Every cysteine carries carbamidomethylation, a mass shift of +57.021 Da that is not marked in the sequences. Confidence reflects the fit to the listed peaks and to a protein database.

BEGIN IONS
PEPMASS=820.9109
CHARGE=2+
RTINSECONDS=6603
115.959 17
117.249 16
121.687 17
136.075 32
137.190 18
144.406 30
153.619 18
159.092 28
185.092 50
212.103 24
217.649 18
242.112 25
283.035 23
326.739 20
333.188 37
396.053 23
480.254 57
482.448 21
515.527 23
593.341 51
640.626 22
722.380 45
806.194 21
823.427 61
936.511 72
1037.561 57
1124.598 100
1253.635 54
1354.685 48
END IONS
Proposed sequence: GAGTTESTLTEIFASR, near certain
Modifications: none | Calculated mass: 1639.8053 Da | Precursor error: +1.2 ppm | Cleavages seen: 10 of 15 | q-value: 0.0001 | From protein: Annexin (anxa3b, A0A671W8I4)
Fragment ions: {"y(10)": 1124.598, "y(8)": 936.511, "y(7)": 823.427, "y(4)": 480.254, "y(9)": 1037.561, "y(11)": 1253.635, "y(5)": 593.341, "y(12)": 1354.685, "y(6)": 722.380, "y(3)": 333.188}

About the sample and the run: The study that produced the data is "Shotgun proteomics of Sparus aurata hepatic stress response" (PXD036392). Organism of origin: Sparus aurata. Recorded for this sample: material: liver; trial: overcrowding; time: 54 days. The sample was digested using trypsin. Instrument for these spectra: Q Exactive.